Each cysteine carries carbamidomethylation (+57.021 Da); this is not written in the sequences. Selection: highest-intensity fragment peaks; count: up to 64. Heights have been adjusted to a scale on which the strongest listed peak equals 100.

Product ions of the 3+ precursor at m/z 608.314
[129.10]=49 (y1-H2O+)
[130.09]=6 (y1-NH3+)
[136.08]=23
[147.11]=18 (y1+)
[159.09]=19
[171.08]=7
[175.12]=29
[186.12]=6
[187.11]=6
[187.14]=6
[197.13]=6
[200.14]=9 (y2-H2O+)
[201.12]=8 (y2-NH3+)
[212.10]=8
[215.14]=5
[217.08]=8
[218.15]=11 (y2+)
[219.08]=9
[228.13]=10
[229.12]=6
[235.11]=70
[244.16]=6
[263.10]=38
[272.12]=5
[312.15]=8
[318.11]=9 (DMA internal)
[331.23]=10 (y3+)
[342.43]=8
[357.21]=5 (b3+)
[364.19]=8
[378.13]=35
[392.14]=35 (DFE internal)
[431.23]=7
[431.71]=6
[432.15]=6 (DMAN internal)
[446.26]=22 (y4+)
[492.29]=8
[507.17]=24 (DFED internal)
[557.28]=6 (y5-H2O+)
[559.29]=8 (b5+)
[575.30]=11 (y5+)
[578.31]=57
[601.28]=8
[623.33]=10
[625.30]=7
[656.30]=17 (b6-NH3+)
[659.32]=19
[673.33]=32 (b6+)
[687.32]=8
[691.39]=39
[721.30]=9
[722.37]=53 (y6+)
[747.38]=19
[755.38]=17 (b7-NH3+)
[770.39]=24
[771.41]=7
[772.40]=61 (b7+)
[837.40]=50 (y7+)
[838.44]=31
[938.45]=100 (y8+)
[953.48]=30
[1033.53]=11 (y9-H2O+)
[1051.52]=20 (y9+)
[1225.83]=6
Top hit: IKDMANVLTDFEDLAK
How sure: near certain, 99%
Mods: none
Molecular formula: C80H131N19O27S
Bonds covered: 12 of 15
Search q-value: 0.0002

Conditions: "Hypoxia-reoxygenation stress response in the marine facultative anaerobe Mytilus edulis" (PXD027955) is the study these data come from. This one is from Mytilus edulis. Recorded for this sample: material: digestive gland mitochondria; extract: phosphoprotein enrichment; treatment: hypoxia-reoxygenation (10 min anoxia, 15 min reoxygenation). The digest was prepared with trypsin. The instrument was Q Exactive.